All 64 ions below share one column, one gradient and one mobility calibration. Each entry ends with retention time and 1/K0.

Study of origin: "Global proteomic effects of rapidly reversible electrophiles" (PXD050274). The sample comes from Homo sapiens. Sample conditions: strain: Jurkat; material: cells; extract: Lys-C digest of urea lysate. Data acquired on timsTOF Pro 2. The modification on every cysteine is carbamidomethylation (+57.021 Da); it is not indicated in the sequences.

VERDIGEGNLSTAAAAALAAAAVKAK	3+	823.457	38.3	1.082
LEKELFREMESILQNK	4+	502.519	42.0	0.751
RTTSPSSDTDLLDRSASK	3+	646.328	21.1	0.891
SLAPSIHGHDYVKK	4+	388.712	18.9	0.722
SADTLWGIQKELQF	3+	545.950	45.2	0.771
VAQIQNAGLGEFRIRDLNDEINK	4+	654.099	34.9	0.861
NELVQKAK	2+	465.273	13.3	0.767
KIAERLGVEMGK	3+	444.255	21.8	0.785
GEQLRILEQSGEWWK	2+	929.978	38.2	1.110
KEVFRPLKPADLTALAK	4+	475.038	30.9	0.823
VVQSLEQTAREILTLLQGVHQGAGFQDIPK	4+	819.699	55.4	0.999
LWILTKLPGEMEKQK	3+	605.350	36.5	0.879
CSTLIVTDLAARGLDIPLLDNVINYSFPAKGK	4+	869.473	53.3	1.044
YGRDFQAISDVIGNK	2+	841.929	33.1	1.052
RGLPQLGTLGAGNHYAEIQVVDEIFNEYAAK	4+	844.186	47.1	1.065
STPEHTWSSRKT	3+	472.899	14.3	0.731
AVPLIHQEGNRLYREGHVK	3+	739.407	22.0	0.914
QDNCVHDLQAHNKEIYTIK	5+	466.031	23.7	0.788
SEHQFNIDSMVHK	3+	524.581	26.5	0.786
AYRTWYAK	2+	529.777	21.4	0.854
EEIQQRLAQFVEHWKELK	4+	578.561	41.9	0.779
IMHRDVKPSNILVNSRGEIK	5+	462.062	22.9	0.797
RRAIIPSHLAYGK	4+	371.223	21.2	0.734
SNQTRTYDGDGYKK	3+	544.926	13.5	0.773
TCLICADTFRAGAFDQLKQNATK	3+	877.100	34.6	1.056
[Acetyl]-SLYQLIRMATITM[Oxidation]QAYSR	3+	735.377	51.5	0.912
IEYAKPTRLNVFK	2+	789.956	26.7	1.031
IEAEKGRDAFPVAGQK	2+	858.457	20.8	1.063
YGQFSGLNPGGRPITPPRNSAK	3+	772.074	26.2	0.971
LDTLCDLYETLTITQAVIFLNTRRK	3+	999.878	54.8	1.091
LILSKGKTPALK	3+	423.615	21.8	0.771
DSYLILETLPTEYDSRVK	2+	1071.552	41.2	1.231
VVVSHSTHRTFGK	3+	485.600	13.6	0.753
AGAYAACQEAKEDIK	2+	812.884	20.3	1.083
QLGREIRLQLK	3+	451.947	25.9	0.713
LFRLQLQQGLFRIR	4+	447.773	39.0	0.753
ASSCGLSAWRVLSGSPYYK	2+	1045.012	36.9	1.246
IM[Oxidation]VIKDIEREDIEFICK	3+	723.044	35.9	0.923
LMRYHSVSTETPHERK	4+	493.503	15.9	0.793
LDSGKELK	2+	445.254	14.0	0.792
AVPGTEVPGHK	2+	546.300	17.8	0.865
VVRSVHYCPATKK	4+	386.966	14.0	0.713
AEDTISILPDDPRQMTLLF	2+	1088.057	51.8	1.198
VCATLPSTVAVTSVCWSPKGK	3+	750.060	35.2	1.015
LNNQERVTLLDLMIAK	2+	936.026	41.6	1.141
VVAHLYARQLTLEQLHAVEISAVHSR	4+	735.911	32.0	0.950
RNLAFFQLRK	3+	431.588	28.3	0.732
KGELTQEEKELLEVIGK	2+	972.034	38.5	1.207
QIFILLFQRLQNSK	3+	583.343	45.2	0.841
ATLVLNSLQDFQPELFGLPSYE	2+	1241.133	56.6	1.257
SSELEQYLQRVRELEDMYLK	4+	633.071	47.4	0.807
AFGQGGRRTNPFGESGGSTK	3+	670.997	20.3	0.873
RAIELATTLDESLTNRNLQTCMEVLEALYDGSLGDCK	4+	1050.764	51.0	1.182
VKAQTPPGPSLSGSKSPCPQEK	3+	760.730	19.8	0.956
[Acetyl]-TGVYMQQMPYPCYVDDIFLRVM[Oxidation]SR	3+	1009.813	52.5	1.195
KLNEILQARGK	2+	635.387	20.2	0.965
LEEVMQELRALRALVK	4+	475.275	43.2	0.742
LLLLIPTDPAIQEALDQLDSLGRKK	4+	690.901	53.5	0.881
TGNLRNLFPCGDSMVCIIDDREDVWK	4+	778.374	42.6	0.975
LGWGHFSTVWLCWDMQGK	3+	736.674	46.5	0.866
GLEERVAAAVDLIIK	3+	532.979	46.5	0.801
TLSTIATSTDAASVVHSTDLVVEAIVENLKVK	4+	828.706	56.2	1.044
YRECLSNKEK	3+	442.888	13.0	0.722
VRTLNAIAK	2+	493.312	19.3	0.850